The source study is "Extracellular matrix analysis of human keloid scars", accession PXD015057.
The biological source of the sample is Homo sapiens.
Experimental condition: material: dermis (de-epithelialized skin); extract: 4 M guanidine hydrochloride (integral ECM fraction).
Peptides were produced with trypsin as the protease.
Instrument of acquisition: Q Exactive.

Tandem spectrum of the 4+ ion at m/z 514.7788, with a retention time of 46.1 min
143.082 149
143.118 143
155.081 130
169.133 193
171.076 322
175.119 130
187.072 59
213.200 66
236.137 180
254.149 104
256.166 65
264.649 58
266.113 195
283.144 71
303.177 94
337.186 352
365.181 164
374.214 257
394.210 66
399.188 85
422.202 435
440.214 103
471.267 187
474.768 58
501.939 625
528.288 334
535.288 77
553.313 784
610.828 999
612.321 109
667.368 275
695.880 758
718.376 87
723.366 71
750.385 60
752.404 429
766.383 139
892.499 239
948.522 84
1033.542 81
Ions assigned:
- y1, 175.119
- y3, 303.177
- y4, 374.214
- y5, 471.267
- y5++, 236.137
- y6, 528.288
- y6++, 264.649
- y10, 892.499
- y12++, 553.313
- y13++, 610.828
- y14++, 667.368
- y15++, 695.880
- y16++, 752.404
- y16+++, 501.939
- b2, 187.072
- b5, 440.214
- b8, 723.366
- b3-H2O, 266.113
- b4-H2O, 365.181
- b5-H2O, 422.202
- b6-H2O, 535.288
- P[Oxidation]G-CO internal, 143.082
- GP internal, 155.081
- P[Oxidation]G internal, 171.076
- GPV internal, 254.149
- P[Oxidation]GID internal, 399.188
Sequence: EGPVGLP[Oxidation]GIDGRPGPIGPAGAR (prob. 90%)
Matched intensity: 82%
Bond coverage: 13 of 21
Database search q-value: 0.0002
Protein: Collagen alpha-2(I) chain (COL1A2, P08123)
Protein positions: 465-486
Precursor neutral mass: 2055.086 Da
Order taken from the database: E1-G2, P3-G5, G11-R12, P13-I16, G20-A21